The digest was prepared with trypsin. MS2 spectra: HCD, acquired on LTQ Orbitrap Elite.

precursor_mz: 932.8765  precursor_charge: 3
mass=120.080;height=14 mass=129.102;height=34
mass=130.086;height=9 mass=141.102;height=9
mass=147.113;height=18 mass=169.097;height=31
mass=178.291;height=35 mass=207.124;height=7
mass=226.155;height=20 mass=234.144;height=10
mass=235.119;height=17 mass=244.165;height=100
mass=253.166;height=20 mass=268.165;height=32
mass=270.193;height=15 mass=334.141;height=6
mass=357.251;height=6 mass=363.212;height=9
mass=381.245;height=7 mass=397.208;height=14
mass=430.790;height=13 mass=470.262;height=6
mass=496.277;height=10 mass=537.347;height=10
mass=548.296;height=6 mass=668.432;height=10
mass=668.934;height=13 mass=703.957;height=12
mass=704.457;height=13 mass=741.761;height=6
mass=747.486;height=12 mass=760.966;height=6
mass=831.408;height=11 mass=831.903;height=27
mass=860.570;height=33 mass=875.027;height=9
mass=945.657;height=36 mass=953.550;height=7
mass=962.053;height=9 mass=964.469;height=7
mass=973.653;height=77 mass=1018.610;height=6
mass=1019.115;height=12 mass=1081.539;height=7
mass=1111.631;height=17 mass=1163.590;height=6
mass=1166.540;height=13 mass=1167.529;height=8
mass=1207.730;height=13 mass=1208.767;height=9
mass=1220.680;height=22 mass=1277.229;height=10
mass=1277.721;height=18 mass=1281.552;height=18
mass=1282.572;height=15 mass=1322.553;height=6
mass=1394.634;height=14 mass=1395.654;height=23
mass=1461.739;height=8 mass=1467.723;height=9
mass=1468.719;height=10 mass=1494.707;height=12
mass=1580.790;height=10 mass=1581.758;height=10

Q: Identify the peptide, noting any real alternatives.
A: IRPVAPLLIPHKANIDSSIGEFAIPK 99%

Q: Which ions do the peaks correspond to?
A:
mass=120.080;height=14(immonium F) mass=129.102;height=34(y_1-H2O)
mass=130.086;height=9(y_1-NH3) mass=141.102;height=9(int(AP-CO))
mass=147.113;height=18(y_1) mass=169.097;height=31(int(AP))
mass=178.291;height=35(none) mass=207.124;height=7(int(PH-CO))
mass=226.155;height=20(y_2-H2O) mass=234.144;height=10(none)
mass=235.119;height=17(int(PH)) mass=244.165;height=100(y_2)
mass=253.166;height=20(b_2-NH3) mass=268.165;height=32(int(PVA))
mass=270.193;height=15(b_2) mass=334.141;height=6(int(GEF))
mass=357.251;height=6(y_3) mass=363.212;height=9(int(PHK))
mass=381.245;height=7(none) mass=397.208;height=14(none)
mass=430.790;height=13(b_8++) mass=470.262;height=6(none)
mass=496.277;height=10(none) mass=537.347;height=10(b_5)
mass=548.296;height=6(int(PHKAN)) mass=668.432;height=10(b_12++)
mass=668.934;height=13(b_12++ M+1) mass=703.957;height=12(b_13++)
mass=704.457;height=13(b_13++ M+1) mass=741.761;height=6(none)
mass=747.486;height=12(b_7) mass=760.966;height=6(b_14++)
mass=831.408;height=11(none) mass=831.903;height=27(none)
mass=860.570;height=33(b_8) mass=875.027;height=9(b_16++)
mass=945.657;height=36(a_9) mass=953.550;height=7(b_18-NH3++)
mass=962.053;height=9(b_18++) mass=964.469;height=7(none)
mass=973.653;height=77(b_9) mass=1018.610;height=6(b_19++)
mass=1019.115;height=12(b_19++ M+1) mass=1081.539;height=7(none)
mass=1111.631;height=17(b_21++) mass=1163.590;height=6(y_11)
mass=1166.540;height=13(none) mass=1167.529;height=8(none)
mass=1207.730;height=13(none) mass=1208.767;height=9(none)
mass=1220.680;height=22(b_23++) mass=1277.229;height=10(b_24++)
mass=1277.721;height=18(b_24++ M+1) mass=1281.552;height=18(none)
mass=1282.572;height=15(none) mass=1322.553;height=6(none)
mass=1394.634;height=14(none) mass=1395.654;height=23(none)
mass=1461.739;height=8(y_14) mass=1467.723;height=9(none)
mass=1468.719;height=10(none) mass=1494.707;height=12(none)
mass=1580.790;height=10(none) mass=1581.758;height=10(none)

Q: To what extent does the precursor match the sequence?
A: Calculated m/z: 932.8760; error: +0.5 ppm.

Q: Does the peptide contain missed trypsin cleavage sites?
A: After K12; 1 in total.

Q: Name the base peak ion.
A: m/z 244.165, ion y_2, the last 2 residues (PK), charge 1+.

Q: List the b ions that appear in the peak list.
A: b2, b5, b7, b8, b9, b12, b13, b14, b16, b18, b19, b21, b23 and b24.